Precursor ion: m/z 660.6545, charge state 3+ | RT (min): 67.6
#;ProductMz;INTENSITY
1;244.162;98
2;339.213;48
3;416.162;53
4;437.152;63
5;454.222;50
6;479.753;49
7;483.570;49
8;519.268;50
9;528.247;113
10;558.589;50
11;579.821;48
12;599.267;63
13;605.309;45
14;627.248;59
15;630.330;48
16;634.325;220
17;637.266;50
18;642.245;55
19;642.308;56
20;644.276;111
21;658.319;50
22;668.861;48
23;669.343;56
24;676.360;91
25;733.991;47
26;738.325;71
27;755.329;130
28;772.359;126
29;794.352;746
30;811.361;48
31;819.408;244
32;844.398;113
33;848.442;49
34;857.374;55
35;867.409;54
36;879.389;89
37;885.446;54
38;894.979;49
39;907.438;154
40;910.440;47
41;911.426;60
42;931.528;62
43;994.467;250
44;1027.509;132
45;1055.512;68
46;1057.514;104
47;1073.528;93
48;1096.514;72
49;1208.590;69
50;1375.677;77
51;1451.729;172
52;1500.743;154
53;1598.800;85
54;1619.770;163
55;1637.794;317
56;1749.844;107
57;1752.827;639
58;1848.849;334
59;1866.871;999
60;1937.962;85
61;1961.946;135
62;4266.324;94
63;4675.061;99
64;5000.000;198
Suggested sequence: LNDWDKITSLC[Carbamidomethyl]EFNPK
Chance of being right: 70%
Competing matches: INDWDKITSLC[Carbamidomethyl]EFNPK (30%)
The I/L forms fit the peaks equally well.
Neutral mass: 1978.942 Da
Peak assignments for the first candidate:
  244.162 y2
  437.152 internal C[Carbamidomethyl]EF
  454.222 y7++
  627.248 b5-NH3
  634.325 y5
  644.276 b5
  668.861 y11++
  755.329 b6-NH3
  772.359 b6
  794.352 y6
  819.408 y13++
  885.446 b7
  907.438 y7
  994.467 y8
  1055.512 b9-H2O
  1073.528 b9
  1208.590 y10
  1451.729 y12
  1619.770 y13-H2O
  1637.794 y13
  1752.827 y14
  1848.849 y15-H2O
  1866.871 y15

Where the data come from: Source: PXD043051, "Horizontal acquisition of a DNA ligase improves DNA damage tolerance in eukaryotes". Organism of origin: Adineta vaga. Sample conditions: material: whole animal soluble protein extract. Proteins were proteolysed with trypsin. Instrument for these spectra: timsTOF Pro.